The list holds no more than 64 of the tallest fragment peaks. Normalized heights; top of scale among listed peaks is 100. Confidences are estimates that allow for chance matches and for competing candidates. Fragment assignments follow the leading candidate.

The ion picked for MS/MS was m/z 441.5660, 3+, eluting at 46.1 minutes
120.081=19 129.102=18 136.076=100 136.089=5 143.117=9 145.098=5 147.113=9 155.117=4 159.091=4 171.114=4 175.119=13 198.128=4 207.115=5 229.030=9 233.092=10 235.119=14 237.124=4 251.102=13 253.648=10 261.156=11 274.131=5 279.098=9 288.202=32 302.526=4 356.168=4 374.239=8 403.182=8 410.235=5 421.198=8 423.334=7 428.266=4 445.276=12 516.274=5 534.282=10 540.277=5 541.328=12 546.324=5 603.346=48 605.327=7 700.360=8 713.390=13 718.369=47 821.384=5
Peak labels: 147.113 y(1) +K, 261.156 y(2) +N, 374.239 y(3) +L, 445.276 y(4) +A, 546.324 y(5) +T, 718.369 y(7) +GD, 235.119 b(2) +HP, 421.198 b(3) +W, 534.282 b(4) +I, 129.102 y(1)-H2O, 700.360 y(7)-H2O, 516.274 b(4)-H2O, 159.091 imm(W)
Possible sequences:
  HPWIAGDTALNK, probability 0.98
Mods: none
Chemical formula: C60H91N17O17
Monoisotopic mass: 1321.6779 Da
Precursor mass error: -1.3 ppm
Matched intensity: 30%
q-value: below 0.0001
From protein: Calcium/calmodulin-dependent protein kinase type 1D (CAMK1D, Q8IU85)
Protein's organism: Homo sapiens
Precursor neutral mass: 1321.676 Da
Stretches of unproven order: H1-P2, G6-D7

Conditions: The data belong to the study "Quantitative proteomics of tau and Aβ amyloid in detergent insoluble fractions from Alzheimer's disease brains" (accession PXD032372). Derived from Homo sapiens. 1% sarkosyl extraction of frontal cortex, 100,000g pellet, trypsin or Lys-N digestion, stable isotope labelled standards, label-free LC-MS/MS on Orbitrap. Sample details: material: frontal cortex; clinical group: Alzheimer's disease. The digestion used trypsin. Acquisition details: instrument Orbitrap Eclipse, fragmentation HCD.